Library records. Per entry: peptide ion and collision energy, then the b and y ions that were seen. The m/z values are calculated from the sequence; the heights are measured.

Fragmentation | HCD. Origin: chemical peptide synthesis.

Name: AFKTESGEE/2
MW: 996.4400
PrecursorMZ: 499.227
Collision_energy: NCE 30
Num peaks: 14
148.060 999 y1
219.113 120 b2
277.103 50 y2
347.208 30 b3
421.157 70 y4
425.701 20 b8(2+)
448.255 40 b4
577.298 90 b5
651.247 40 y6
664.330 70 b6
721.352 130 b7
779.342 559 y7
850.394 220 b8
926.410 70 y8

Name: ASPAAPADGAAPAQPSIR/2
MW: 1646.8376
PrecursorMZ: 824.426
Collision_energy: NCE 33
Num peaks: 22
175.119 30 y1
256.129 70 b3
327.166 230 b4
398.203 210 b5
472.288 180 y4
495.256 10 b6
600.346 20 y5
625.828 260 y13(2+)
661.347 70 y14(2+)
671.383 10 y6
745.392 160 y16(2+)
768.436 490 y7
809.379 10 b10
839.473 190 y8
880.416 20 b11
910.510 50 y9
967.532 270 y10
1082.559 130 y11
1153.596 70 y12
1250.649 999 y13
1321.686 80 y14
1392.723 30 y15

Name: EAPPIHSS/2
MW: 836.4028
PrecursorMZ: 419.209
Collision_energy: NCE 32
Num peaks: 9
106.050 40 y1
193.082 150 y2
201.087 100 b2
270.642 80 y5(2+)
319.169 889 y6(2+)
330.141 709 y3
443.225 90 y4
540.278 999 y5
637.330 789 y6

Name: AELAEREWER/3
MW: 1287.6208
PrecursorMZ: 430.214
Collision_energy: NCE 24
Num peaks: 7
175.119 20 y1
201.087 130 b2
388.196 20 y5(2+)
452.717 40 y6(2+)
488.236 270 y7(2+)
544.778 999 y8(2+)
609.299 170 y9(2+)